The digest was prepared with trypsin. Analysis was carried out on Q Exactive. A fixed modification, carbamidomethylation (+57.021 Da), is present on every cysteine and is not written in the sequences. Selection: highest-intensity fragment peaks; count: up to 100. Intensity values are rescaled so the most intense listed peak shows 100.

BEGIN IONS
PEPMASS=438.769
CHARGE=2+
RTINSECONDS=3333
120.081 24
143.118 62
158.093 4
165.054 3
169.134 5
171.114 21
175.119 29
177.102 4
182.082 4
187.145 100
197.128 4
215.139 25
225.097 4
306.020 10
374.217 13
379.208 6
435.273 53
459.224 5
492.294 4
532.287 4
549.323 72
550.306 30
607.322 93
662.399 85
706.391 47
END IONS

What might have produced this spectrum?
1. TLIGLGFR, probability 99%

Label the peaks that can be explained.
175.119  y1 +R
379.208  y3 +GF
492.294  y4 +L
662.399  y6 +IG
215.139  b2 +TL
158.093  y1-NH3
532.287  y5-NH3
197.128  b2-H2O
187.145  a2
143.118  int. IG-CO
171.114  int. IG
120.081  Imm-F

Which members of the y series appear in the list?
y1, y3, y4 and y6.

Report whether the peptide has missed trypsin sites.
None were missed.

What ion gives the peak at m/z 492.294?
The peak at m/z 492.294 belongs to y4, i.e. the last 4 residues (LGFR), charge 1+.

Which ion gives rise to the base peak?
Ion: a2. m/z: 187.145. Corresponds to the first 2 residues (TL), charge 1+, minus CO.